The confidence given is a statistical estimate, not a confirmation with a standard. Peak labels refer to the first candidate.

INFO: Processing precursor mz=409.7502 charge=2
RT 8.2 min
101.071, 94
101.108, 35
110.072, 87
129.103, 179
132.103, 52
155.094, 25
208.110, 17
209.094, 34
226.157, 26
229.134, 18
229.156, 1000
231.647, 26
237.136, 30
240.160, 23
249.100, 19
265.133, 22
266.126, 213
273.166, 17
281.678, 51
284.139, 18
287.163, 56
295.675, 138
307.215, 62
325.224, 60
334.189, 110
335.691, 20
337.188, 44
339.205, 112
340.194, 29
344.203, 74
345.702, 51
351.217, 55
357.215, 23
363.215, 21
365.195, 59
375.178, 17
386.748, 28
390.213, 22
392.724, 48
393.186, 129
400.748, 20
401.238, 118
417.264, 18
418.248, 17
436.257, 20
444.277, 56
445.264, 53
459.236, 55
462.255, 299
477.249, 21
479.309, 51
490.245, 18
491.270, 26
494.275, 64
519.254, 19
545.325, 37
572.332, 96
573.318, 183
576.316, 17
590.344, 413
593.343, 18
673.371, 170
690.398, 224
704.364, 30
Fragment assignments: 101.07 is imm. Q, 101.11 is a1, 110.07 is imm. H, 132.10 is y1, 226.16 is b2, 229.16 is y2, 231.65 is b4^2+, 237.14 is int VH, 266.13 is int HQ, 287.16 is b5-NH3^2+, 295.68 is b5^2+, 307.22 is b3-H2O, 325.22 is b3, 334.19 is int PVH, 335.69 is b6-NH3^2+, 337.19 is y6-NH3^2+, 339.21 is y3-H2O, 344.20 is b6^2+, 345.70 is y6^2+, 357.22 is y3, 365.20 is int VHQ, 400.75 is p-H2O^2+, 401.24 is p-NH3^2+, 444.28 is b4-H2O, 477.25 is y4-NH3, 494.28 is y4, 572.33 is b5-H2O, 573.32 is b5-NH3, 576.32 is y5-NH3, 590.34 is b5, 593.34 is y5, 673.37 is y6-NH3, 690.40 is y6
Proposed peptide: KPVHQPL - firm, 99%
Elemental formula: C38H63N11O9 | Theoretical neutral mass: 817.4810 Da | Precursor error: +5.9 ppm | Explained intensity: 73% | Bond coverage: 6 of 6 | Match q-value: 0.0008 | Observed mass: 817.486 Da | Termini: one end was not made by the enzyme | Residues the ladder does not order: none

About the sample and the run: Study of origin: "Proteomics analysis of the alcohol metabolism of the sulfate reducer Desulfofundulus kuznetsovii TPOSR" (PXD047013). Origin (species): Desulfofundulus sp. TPOSR. The sample: strain: TPOSR (DSM 110707); genome: GCF_011393055.1; material: cells; treatment: methanol (20 mM) as electron donor; time: mid-exponential phase. The protease used was trypsin. Peptides were fragmented with HCD and the spectra were recorded on Orbitrap Exploris 480.